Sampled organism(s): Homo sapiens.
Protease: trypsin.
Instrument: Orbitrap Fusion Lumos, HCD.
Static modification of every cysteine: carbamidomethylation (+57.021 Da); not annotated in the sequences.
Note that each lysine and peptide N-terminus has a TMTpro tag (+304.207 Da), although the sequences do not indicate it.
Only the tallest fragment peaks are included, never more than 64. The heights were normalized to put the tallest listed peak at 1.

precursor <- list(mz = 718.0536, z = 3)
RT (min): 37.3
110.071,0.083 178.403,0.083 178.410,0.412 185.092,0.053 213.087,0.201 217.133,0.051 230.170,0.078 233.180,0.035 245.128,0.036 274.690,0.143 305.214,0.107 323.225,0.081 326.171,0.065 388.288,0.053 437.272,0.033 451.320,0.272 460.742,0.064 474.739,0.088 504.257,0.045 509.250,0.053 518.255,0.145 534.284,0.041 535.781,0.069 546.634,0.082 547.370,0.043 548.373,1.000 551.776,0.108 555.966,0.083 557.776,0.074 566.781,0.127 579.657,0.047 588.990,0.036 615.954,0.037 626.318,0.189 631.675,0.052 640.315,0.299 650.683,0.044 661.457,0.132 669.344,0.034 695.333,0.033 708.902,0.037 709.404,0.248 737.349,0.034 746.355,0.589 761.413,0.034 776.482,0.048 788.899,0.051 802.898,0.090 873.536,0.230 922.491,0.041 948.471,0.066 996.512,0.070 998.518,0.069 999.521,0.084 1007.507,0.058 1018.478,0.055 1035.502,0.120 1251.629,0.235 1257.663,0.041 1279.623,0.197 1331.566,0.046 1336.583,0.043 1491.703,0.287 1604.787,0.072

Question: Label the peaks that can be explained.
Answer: SP internal 185.092 | PD internal 213.087 | PF-CO internal 217.133 | PF internal 245.128 | y2++ 274.690 | intact tag 305.214 | PDI internal 326.171 | y5++ 437.272 | y1 451.320 | b5++ 474.739 | b6-H2O++ 509.250 | b6++ 518.255 | y2 548.373 | b7-H2O++ 557.776 | b7++ 566.781 | b8++ 640.315 | y3 661.457 | b10-H2O++ 737.349 | b10++ 746.355 | y4 776.482 | b11++ 802.898 | y5 873.536 | b5 948.471 | a6 1007.507 | b6-NH3 1018.478 | b6 1035.502 | a8 1251.629 | b8 1279.623 | b10 1491.703 | b11 1604.787

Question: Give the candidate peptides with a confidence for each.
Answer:
* RDENESPFPDIPK, firm, 99%

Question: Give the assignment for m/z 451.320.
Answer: What appears at m/z 451.320 is y1, namely the last residue (K), charge 1+.

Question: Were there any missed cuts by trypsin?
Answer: Yes, 1; the enzyme did not cut after R1.